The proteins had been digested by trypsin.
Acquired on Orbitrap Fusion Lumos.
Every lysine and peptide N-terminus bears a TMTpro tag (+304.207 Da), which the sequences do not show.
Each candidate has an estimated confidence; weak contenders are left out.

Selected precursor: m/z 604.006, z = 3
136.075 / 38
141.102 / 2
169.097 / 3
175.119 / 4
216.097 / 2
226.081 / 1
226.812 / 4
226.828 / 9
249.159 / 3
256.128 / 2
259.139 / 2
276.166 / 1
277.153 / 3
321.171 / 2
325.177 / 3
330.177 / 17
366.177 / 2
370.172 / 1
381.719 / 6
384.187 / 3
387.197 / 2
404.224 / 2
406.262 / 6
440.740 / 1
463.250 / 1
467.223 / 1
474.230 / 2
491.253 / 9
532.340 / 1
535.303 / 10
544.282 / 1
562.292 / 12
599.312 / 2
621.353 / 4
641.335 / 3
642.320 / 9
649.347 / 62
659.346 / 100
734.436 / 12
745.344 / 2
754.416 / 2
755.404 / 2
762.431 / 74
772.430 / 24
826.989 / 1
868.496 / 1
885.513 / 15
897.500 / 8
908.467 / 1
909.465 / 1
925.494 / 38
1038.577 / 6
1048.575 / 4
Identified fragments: {"y1": 175.119, "y2": 276.166, "y3": 404.224, "y4": 491.253, "y5": 562.292, "y6": 659.346, "y6++": 330.177, "y7": 772.430, "y8": 885.513, "y9": 1048.575, "b1": 406.262, "b2": 535.303, "b3": 649.347, "b4": 762.431, "b5": 925.494, "b6": 1038.577, "y2-NH3": 259.139, "y3-NH3": 387.197, "y4-NH3": 474.230, "y5-H2O": 544.282, "y6-H2O": 641.335, "y6-NH3": 642.320, "y6-H2O++": 321.171, "y7-H2O": 754.416, "y7-NH3": 755.404, "b5-NH3": 908.467, "a3": 621.353, "a4": 734.436, "a5": 897.500, "internal-PA-CO": 141.102, "internal-PA": 169.097, "internal-SQ": 216.097, "internal-LY-CO": 249.159, "internal-PAS": 256.128, "internal-LY": 277.153, "internal-PASQ": 384.187, "Imm-Y": 136.075, "b5-NH3 isotope": 909.465}
Proposed sequence: TENLYILPASQTR
Match confidence: confident
Mods: only the fixed ones
Matched intensity: 93%
Backbone bonds with an ion: 12 of 12
Order not fixed by the main ion series: none